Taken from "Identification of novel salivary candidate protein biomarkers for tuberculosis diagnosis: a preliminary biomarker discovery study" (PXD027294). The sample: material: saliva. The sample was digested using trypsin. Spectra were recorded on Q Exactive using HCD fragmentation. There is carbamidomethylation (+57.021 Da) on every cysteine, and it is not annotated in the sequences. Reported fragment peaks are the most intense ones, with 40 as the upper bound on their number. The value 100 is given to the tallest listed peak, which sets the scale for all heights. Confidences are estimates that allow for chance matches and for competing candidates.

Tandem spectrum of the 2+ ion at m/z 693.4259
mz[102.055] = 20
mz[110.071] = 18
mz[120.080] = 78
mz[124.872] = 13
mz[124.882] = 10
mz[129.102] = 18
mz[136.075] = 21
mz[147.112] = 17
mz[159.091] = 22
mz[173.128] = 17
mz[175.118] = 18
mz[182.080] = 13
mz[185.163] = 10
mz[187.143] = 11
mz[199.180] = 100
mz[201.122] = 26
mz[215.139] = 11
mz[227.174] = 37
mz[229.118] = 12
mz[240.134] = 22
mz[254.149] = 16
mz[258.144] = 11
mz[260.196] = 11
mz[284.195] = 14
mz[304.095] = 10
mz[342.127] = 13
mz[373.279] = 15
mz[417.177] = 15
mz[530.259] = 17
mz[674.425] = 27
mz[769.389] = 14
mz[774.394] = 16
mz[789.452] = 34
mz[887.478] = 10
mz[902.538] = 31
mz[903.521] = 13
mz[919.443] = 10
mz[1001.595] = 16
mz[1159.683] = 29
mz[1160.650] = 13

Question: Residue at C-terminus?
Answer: K = lysine.

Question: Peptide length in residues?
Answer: The peptide is 13 residues long.

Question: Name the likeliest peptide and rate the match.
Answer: LLGTVIDGMLLLK
Chance of being right: 0.99

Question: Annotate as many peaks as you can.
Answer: 199.180 is a2, 227.174 is b2, 789.452 is y7, 902.538 is y8, 1159.683 is y11, 674.425 is y6, 240.134 is int GTV-H2O, 129.102 is y1-H2O, 147.112 is y1, 1001.595 is y9, 417.177 is int IDGM, 373.279 is y3, 284.195 is b3, 260.196 is y2, 258.144 is int GTV, 304.095 is int DGM

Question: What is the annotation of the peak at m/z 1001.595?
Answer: The peak at m/z 1001.595 comes from y9, that is, the last 9 residues (VIDGMLLLK), charge 1+.

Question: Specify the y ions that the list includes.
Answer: y1, y2, y3, y6, y7, y8, y9 and y11.

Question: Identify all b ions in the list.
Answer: b2 and b3.